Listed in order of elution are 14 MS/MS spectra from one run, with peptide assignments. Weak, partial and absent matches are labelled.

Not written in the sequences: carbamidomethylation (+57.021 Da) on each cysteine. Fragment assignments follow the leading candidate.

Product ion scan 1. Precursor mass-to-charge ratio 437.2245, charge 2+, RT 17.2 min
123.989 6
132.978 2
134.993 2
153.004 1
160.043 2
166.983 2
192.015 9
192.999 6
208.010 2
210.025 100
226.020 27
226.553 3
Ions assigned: nothing assigned
Proposed sequence: ANPTDISR
Chance of being right: 60%

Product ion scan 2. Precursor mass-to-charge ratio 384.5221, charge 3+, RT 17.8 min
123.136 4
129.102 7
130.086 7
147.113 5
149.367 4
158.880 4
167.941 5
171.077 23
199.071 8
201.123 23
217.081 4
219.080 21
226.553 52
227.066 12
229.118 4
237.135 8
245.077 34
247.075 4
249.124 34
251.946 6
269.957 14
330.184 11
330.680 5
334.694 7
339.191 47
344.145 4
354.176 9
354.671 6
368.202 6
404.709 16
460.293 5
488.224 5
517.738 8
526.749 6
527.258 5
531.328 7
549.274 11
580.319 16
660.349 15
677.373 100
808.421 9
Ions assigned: {"y1-H2O": 129.102, "y1-NH3": 130.086, "y1": 147.113, "a2": 201.123, "internal-ED-CO": 217.081, "internal-DM-CO": 219.080, "internal-ED-H2O": 227.066, "b2": 229.118, "internal-ED": 245.077, "internal-DM": 247.075, "y5-NH3^2+": 330.680, "y5^2+": 339.191, "b3": 344.145, "internal-PNR": 368.202, "y6^2+": 404.709, "y8-H2O^2+": 517.738, "y8^2+": 526.749, "y4": 580.319, "y5-NH3": 660.349, "y5": 677.373, "y6": 808.421}
Proposed sequence: VEDMPNRYK
Chance of being right: 99%
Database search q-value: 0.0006

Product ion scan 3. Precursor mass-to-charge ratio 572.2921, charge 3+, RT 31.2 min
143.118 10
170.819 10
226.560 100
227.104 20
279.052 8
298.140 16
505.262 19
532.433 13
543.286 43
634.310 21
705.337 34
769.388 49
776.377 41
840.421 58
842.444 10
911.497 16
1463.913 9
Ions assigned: {"internal-PE": 227.104, "internal-PEA": 298.140, "y4": 505.262, "b5": 543.286, "y5": 634.310, "y6": 705.337, "b7": 769.388, "y7": 776.377, "b8": 840.421}
Proposed sequence: RGEVTPEAVAAETQEK
Chance of being right: 90%
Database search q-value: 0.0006

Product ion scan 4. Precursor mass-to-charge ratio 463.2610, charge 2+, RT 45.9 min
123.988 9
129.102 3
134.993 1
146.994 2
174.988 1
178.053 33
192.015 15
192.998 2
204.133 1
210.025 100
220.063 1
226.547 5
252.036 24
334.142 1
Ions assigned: {"y1-H2O": 129.102, "y2": 204.133}
Proposed sequence: KFADFLGK
Chance of being right: 60%

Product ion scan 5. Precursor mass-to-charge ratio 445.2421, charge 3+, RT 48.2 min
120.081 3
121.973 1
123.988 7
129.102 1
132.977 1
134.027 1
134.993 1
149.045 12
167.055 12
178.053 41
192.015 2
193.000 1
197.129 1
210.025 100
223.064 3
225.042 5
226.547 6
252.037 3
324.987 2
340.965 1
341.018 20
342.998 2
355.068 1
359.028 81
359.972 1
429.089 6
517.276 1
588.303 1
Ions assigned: {"Imm-F": 120.081, "y4": 517.276, "y5": 588.303}
Proposed sequence: EIDKIFAENVR
Chance of being right: 60%

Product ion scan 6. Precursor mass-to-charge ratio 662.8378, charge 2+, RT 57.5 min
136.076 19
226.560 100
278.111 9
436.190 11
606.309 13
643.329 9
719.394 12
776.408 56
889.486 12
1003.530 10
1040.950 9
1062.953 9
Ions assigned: {"Imm-Y": 136.076, "b4": 436.190, "y5": 606.309, "y6": 719.394, "y7": 776.408, "b9": 889.486, "y9": 1003.530}
Proposed sequence: TGYNIGLAVTCR
Chance of being right: 99%
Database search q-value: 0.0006

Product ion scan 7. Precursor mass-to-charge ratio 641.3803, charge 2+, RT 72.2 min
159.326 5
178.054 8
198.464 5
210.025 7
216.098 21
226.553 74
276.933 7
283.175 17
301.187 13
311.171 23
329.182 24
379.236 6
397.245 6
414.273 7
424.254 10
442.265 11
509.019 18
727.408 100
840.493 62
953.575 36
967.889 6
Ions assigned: {"b3": 216.098, "a4": 301.187, "b4-H2O": 311.171, "b4": 329.182, "a5": 414.273, "b5-H2O": 424.254, "b5": 442.265, "y7": 727.408, "y8": 840.493, "b10": 953.575}
Proposed sequence: GGTLILPTLSGPR
Chance of being right: 45%
Other candidates: GGTLIIPTLSGPR 45%
These differ only by I and L, which have the same mass.

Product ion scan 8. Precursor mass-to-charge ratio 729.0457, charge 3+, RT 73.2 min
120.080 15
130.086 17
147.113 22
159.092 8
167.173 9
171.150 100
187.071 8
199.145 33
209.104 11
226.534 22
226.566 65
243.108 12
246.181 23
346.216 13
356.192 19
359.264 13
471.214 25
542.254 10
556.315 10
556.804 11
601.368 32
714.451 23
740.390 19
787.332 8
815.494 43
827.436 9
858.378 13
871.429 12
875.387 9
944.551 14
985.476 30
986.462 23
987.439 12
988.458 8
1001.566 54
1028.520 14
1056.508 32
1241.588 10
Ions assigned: {"Imm-F": 120.080, "y1-NH3": 130.086, "y1": 147.113, "Imm-W": 159.092, "a2": 171.150, "internal-GE": 187.071, "b2": 199.145, "internal-HA": 209.104, "internal-NQ": 243.108, "y2": 246.181, "b3": 346.216, "internal-LNQ": 356.192, "y3": 359.264, "internal-FWH": 471.214, "internal-FWHA": 542.254, "y10-H2O^2+": 556.315, "y10-NH3^2+": 556.804, "y5": 601.368, "y6": 714.451, "b6": 740.390, "y7": 815.494, "b7": 871.429, "y8": 944.551, "b9": 985.476, "y9": 1001.566, "a10": 1028.520, "b10": 1056.508, "b12": 1241.588}
Proposed sequence: VVFWHAMGGAQGETLNQIVK
Chance of being right: 99%
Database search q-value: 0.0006

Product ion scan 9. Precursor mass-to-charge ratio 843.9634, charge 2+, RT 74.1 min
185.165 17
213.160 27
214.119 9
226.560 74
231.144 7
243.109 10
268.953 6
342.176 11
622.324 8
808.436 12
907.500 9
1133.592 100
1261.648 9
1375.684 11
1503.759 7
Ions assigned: {"a2": 185.165, "b2": 213.160, "internal-VN": 214.119, "internal-NQ": 243.109, "internal-VNQ": 342.176, "y11-H2O^2+": 622.324, "y7": 808.436, "y8": 907.500, "y10": 1133.592, "y11": 1261.648, "y12": 1375.684}
Proposed sequence: LVVNQPEVNSFLTAR
Chance of being right: 90%
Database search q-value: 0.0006

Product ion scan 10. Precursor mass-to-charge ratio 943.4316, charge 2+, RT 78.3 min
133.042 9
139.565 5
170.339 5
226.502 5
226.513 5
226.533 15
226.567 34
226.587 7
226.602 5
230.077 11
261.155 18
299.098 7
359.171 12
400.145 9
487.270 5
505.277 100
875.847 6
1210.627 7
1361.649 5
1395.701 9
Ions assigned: {"Imm-C(cam)": 133.042, "b2": 230.077, "y2": 261.155, "internal-PFN": 359.171, "y4-H2O": 487.270, "y4": 505.277, "y12": 1395.701}
Proposed sequence: DNCTWGNTVYAVPFNK
Chance of being right: 90%
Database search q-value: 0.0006

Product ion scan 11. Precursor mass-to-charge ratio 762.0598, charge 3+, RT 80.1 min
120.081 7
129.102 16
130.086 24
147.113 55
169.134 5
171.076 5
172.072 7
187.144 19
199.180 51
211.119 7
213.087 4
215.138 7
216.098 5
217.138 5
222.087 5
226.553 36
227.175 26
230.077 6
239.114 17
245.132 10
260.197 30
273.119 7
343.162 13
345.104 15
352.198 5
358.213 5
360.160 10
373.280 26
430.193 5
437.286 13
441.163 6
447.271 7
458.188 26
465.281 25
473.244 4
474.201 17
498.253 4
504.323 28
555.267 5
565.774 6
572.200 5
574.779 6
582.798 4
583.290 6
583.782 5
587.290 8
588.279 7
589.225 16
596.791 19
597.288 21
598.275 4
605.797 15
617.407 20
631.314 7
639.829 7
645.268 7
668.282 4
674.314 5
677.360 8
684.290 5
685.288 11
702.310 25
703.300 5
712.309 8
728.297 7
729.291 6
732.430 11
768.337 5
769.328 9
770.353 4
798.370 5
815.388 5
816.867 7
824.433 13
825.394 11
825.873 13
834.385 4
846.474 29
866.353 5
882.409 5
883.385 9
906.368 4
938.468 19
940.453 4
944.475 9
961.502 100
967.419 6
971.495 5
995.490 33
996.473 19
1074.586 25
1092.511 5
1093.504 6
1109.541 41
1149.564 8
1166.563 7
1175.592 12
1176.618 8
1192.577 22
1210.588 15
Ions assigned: nothing assigned
Proposed sequence: none found

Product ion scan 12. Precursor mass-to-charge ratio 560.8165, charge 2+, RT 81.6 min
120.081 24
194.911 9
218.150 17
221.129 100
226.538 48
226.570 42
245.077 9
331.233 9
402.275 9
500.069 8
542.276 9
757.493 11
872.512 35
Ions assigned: {"Imm-F": 120.081, "y2": 218.150, "a2": 221.129, "internal-DE": 245.077, "y3": 331.233, "y4": 402.275, "y7": 757.493, "y8": 872.512}
Proposed sequence: TFDELIALAK
Chance of being right: 99%
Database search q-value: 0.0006

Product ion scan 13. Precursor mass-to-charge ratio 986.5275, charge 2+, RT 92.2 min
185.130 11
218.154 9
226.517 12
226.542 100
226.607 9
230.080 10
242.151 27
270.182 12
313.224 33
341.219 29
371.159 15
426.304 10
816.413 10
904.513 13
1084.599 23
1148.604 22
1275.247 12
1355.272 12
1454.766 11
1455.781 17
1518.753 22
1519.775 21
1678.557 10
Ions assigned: {"b2": 185.130, "y2": 218.154, "b3": 242.151, "internal-IGV": 270.182, "y3-H2O": 313.224, "b4": 341.219, "internal-PDGT": 371.159, "y15^2+": 816.413, "y8": 904.513, "y10-CH4SO": 1084.599, "y10": 1148.604, "y14": 1518.753}
Proposed sequence: AIGVLPDGTPM(+15.99)PSIFEIAK
Chance of being right: 90%
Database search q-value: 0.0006

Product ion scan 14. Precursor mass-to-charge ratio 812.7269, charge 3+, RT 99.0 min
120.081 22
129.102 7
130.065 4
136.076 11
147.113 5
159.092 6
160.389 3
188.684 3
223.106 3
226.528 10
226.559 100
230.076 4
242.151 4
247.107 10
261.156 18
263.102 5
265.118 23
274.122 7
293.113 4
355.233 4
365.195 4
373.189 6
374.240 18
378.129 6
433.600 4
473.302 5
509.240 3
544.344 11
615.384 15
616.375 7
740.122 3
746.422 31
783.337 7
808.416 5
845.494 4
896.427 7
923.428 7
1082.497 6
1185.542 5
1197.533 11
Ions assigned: {"Imm-F": 120.081, "y1-H2O": 129.102, "Imm-Y": 136.076, "y1": 147.113, "Imm-W": 159.092, "internal-DN": 230.076, "internal-AAV": 242.151, "y2": 261.156, "internal-DF": 263.102, "a2": 265.118, "internal-MAA": 274.122, "b2": 293.113, "internal-AAVL": 355.233, "internal-INH": 365.195, "internal-VMAA": 373.189, "y3": 374.240, "internal-DFD": 378.129, "y4": 473.302, "y5": 544.344, "y6": 615.384, "y7": 746.422, "b7-H2O": 783.337, "y8": 845.494, "b8-H2O": 896.427, "b9-H2O": 1082.497, "b10-H2O": 1197.533}
Proposed sequence: EYSGINHLWDFDNVMAAVLNK
Chance of being right: 90%
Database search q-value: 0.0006

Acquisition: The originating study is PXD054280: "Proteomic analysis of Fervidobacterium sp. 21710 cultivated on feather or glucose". The sample: organism: Fervidobacterium sp; strain: DSM 21710; genome: CP126500. Protease: trypsin. Mass spectrometer used: Orbitrap Exploris 480.